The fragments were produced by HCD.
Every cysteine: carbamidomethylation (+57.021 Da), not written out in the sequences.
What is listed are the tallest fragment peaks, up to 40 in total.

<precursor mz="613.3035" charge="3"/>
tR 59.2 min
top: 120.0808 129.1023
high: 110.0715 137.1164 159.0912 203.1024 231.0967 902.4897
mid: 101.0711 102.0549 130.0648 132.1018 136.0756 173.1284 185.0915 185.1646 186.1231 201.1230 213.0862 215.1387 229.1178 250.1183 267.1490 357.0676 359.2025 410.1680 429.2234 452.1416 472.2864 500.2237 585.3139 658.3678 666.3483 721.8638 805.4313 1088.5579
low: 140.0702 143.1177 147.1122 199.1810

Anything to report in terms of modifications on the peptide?
No, nothing to report.

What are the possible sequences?
TENYGGKWPFWLSPR
Estimated probability: 99%

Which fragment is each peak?
immonium E (102.0549) | immonium F (120.0808) | immonium Y (136.0756) | immonium W (159.0912) | internal-LS-CO (173.1284) | internal-SP (185.0915) | internal-GK (186.1231) | internal-LS (201.1230) | a2 (203.1024) | b2-H2O (213.0862) | b2 (231.0967) | y3 (359.2025) | internal-GGKW (429.2234) | y4 (472.2864) | y5 (658.3678) | y6 (805.4313) | y7 (902.4897) | y8 (1088.5579)

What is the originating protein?
Threonine--tRNA ligase 1, cytoplasmic (TARS1, P26639), residues 605 to 619.

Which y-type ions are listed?
y3, y4, y5, y6, y7 and y8.